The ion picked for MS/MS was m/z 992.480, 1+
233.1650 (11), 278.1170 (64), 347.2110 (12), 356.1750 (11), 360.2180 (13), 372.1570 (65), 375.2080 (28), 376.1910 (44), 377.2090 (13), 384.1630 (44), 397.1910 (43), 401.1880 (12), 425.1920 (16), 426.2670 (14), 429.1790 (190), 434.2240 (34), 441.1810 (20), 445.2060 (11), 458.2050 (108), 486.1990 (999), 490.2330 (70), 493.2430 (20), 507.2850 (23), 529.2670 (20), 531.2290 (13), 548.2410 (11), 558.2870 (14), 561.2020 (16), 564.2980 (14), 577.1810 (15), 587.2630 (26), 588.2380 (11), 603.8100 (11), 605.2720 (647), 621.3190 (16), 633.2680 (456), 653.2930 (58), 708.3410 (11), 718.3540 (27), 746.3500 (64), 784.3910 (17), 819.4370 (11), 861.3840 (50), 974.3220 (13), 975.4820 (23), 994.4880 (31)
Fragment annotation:
ion	m/z
y3 +LDI	360.2180
y4 +F	507.2850
y5 +G	564.2980
y6 +G	621.3190
y7 +Y	784.3910
b3 +(pyro)-QPY	372.1570
b4 +G	429.1790
b5 +G	486.1990
b6 +F	633.2680
b7 +L	746.3500
b8 +D	861.3840
a4	401.1880
a5	458.2050
a6	605.2720
a7	718.3540
int YGG	278.1170
int GGFL	375.2080
int FLD	376.1910
First choice: (pyro)-QPYGGFLDI
Conf.: firm
Modifications: cyclisation to pyroglutamate on the N-terminus; Molecular formula: C48H65N9O14; Backbone bonds with an ion: 7 of 8; Protein match: Cyclin-G-associated kinase (GAK, O14976); Protein's organism: Homo sapiens

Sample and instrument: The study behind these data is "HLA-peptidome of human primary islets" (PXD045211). Source organism: Homo sapiens. Conditions of this sample: material: pancreatic islets; clinical group: non-diabetic donor; treatment: none (untreated); extract: HLA class I-bound peptides (W6/32 immunoprecipitation). No protease digestion was performed before the peptides were measured. Spectrometer: timsTOF SCP.